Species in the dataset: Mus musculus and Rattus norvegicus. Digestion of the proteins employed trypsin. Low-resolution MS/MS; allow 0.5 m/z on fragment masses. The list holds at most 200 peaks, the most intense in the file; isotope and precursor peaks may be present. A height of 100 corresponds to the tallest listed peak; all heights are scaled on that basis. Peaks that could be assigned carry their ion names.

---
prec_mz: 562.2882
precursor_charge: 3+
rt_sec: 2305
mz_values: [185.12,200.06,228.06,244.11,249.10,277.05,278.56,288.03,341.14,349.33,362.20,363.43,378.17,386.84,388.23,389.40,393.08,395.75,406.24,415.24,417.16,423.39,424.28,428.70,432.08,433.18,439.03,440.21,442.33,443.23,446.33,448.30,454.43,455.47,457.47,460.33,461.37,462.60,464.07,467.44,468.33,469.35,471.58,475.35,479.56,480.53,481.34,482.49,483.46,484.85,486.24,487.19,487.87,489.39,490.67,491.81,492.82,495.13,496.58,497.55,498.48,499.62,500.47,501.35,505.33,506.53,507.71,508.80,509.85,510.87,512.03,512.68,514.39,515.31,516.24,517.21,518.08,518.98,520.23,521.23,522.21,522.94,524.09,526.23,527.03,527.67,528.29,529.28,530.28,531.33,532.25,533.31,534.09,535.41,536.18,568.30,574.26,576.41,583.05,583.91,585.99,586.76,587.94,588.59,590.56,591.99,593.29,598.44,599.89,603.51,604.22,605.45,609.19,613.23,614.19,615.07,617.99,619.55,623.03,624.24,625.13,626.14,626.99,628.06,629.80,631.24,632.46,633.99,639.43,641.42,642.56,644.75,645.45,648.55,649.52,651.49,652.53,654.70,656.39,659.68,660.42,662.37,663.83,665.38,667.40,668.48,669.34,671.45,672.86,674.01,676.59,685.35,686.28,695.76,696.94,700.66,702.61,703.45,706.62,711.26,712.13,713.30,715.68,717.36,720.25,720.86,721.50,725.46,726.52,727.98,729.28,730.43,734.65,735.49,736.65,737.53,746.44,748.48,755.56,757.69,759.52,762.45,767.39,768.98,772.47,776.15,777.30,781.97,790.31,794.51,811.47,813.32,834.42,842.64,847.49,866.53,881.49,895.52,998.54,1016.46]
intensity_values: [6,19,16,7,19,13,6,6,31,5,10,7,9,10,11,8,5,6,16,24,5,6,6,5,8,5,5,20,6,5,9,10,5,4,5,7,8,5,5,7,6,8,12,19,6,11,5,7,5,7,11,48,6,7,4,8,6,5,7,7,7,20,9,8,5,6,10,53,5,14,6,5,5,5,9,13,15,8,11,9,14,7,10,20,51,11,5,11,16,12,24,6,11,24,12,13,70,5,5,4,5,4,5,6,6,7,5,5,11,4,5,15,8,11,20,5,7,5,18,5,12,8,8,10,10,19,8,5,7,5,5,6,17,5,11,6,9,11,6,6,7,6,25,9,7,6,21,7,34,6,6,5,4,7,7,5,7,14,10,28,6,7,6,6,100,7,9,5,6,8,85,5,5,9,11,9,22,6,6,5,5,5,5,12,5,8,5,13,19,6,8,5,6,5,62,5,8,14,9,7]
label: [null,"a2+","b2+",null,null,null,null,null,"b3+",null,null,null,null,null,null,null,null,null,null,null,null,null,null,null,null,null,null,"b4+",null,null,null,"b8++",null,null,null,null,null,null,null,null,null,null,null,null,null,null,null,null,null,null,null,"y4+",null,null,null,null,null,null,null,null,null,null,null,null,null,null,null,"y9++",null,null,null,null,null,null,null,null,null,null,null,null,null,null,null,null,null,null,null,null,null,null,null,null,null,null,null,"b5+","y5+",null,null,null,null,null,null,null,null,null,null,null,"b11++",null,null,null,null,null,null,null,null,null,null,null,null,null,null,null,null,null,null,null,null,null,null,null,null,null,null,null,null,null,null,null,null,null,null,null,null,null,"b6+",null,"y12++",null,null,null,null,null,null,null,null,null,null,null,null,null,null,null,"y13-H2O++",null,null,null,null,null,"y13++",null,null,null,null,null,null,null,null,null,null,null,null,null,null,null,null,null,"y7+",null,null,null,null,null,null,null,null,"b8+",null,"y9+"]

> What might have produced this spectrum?
NILVQTPESESPQSR [99%]

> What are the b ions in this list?
b2, b3, b4, b5, b6, b8 and b11.

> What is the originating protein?
E3 ubiquitin-protein ligase TRIM9 (Trim9, Q8C7M3, Mus musculus), residues 36 to 50; it is shared, with other genes numbering 1.